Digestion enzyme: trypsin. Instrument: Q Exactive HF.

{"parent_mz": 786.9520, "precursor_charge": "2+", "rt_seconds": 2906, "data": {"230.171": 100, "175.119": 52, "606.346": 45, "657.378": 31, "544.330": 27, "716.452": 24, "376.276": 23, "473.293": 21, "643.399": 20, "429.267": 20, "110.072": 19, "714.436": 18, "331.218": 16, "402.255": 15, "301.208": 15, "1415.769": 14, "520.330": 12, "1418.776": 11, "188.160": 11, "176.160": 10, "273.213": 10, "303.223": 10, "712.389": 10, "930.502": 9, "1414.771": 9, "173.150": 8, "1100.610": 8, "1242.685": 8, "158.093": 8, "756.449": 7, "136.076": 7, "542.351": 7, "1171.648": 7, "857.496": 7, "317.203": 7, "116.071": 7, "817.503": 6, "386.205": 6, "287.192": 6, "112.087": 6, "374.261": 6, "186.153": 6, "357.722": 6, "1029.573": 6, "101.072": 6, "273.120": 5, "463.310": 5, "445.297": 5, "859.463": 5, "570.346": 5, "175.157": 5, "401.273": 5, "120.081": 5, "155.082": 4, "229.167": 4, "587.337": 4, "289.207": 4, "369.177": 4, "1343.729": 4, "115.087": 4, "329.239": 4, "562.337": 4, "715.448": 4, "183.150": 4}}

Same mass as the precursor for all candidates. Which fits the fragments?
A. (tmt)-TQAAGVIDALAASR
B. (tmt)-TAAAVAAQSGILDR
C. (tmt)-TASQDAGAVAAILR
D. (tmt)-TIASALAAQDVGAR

Best fit: B
b and y ion matches: 3 for A, 13 for B, 5 for C and 4 for D.

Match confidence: very strong, 99%
Peak annotations: 101.072 [imm. Q]; 112.087 [imm. R-NH3]; 158.093 [y1-NH3]; 175.119 [y1]; 230.171 [intact tag]; 273.120 [y2-NH3]; 303.223 [a1]; 331.218 [b1]; 374.261 [a2]; 386.205 [y3-NH3]; 402.255 [b2]; 445.297 [a3]; 473.293 [b3]; 544.330 [b4]; 643.399 [b5]; 714.436 [b6]; 859.463 [y8]; 930.502 [y9]; 1029.573 [y10]; 1100.610 [y11]; 1171.648 [y12]; 1242.685 [y13]
Likely co-fragmented peptide: (tmt)-AQIDVTPVGSK(tmt) (2+), giving 376.276 [y1]; 429.267 [b2]; 463.310 [y2]; 520.330 [y3]; 542.351 [b3]; 657.378 [b4]; 716.452 [y5]; 756.449 [b5]; 817.503 [y6]; 857.496 [b6]